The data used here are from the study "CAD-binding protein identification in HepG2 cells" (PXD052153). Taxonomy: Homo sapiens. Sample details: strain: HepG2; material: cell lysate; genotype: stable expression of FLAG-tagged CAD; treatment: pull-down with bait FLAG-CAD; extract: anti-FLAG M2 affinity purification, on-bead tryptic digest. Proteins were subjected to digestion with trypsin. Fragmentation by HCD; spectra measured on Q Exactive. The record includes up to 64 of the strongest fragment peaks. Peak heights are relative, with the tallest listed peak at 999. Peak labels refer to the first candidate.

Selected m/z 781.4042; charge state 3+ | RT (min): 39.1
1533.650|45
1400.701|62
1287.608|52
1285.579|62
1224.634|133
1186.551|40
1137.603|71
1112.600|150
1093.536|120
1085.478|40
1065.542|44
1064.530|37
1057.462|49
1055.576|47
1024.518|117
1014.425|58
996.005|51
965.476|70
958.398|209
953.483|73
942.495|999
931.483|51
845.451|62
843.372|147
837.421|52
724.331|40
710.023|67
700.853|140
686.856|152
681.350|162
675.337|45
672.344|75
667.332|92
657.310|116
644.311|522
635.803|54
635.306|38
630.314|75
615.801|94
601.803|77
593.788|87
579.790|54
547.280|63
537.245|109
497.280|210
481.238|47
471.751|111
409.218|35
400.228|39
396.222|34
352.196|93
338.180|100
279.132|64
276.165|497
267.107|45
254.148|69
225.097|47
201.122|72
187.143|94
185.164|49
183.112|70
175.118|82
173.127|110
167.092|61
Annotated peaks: nothing assigned
Rank 1: none found
Observed mass: 2341.191 Da